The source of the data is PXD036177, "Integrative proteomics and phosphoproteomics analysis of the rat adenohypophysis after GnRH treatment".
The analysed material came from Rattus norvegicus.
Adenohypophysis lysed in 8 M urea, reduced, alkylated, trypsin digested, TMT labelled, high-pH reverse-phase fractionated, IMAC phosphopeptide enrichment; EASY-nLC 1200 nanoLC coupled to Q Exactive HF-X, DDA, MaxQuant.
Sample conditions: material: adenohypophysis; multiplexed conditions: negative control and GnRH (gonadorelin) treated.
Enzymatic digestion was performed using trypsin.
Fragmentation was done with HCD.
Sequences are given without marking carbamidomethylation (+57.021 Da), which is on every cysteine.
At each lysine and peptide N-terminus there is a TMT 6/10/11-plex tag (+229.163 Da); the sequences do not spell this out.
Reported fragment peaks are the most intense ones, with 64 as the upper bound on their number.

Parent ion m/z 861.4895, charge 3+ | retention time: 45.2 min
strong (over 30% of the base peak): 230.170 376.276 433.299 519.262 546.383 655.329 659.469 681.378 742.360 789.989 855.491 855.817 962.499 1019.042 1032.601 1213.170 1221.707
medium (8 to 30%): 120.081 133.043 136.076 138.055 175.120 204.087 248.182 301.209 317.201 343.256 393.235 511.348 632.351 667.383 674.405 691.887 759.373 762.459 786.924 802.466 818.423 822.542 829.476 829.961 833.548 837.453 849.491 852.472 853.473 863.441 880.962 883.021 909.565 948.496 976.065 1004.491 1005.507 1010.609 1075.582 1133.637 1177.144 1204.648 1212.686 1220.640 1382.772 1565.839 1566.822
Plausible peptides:
#1 SSDLWGEKPNTSYIIGK (0.99)
Modifications: only the fixed ones; Elemental formula: C109[13C]12H191N24[15N]3O34; Monoisotopic mass: 2581.4360 Da; Explained intensity: 63%; Backbone bonds with an ion: 13 of 16; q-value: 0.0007; Source protein: Complement C3 (C3, P01026); Observed mass: 2581.447 Da; Peptide ends: one end was not made by the enzyme; Residues the ladder does not order: S2-D3, G6-E7, P9-N10
Peak identities: 230.170: intact tag, 519.262: b3, 681.378: b8++, 433.299: y2, 855.817: precursor-NH3+++, 1032.601: y14++, 546.383: y3, 962.499: b13++, 1221.707: y9, 376.276: y1, 789.989: y10++, 1019.042: b14++, 855.491: precursor-H2O+++, 659.469: y4, 883.021: y12++, 1004.491: b7, 632.351: b4, 880.962: b12++, 909.565: y6, 818.423: b5, 1075.582: b15++, 976.065: y13++, 786.924: b10++, 837.453: b11++, 317.201: b1, 1133.637: y16++, 136.076: Y immonium, 1010.609: y7